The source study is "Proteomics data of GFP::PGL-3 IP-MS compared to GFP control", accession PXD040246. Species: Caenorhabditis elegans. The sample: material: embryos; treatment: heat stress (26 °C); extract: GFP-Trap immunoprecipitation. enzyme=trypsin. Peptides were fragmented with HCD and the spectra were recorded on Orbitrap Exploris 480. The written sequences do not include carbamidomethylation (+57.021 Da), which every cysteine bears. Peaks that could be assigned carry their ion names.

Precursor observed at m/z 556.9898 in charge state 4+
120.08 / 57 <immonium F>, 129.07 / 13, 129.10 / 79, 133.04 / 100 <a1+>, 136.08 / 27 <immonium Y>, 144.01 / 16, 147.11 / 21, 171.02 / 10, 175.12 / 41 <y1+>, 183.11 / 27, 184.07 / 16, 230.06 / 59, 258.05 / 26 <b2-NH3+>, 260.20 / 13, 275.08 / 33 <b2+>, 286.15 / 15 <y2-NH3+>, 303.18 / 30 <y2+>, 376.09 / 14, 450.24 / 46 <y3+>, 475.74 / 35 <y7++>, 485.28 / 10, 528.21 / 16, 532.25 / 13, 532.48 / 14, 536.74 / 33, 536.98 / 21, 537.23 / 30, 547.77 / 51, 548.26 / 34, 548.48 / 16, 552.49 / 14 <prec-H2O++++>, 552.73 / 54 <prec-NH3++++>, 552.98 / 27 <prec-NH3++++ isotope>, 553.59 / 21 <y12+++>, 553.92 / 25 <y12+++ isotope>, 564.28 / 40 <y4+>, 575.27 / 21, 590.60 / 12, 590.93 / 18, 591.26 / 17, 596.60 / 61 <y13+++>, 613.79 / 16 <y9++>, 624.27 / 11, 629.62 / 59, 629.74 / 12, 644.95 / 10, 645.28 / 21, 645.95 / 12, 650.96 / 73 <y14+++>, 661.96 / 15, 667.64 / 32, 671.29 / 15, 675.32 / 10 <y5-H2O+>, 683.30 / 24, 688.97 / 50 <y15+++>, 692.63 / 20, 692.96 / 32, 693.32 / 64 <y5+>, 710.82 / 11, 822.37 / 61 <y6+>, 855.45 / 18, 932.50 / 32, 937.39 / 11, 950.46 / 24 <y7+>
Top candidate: CNYEREM[+15.9949]FEKEENFQR
Est. probability: 99%
Could also be: nothing close
Modifications: oxidation on M7
Share of listed intensity explained: 51%
Backbone bonds with an ion: 12 of 15
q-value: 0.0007
Protein: Vitellogenin-6 (vit-6, P18948)
Position in protein: 1514-1529
Taxon: Caenorhabditis elegans
Measured neutral mass: 2223.930 Da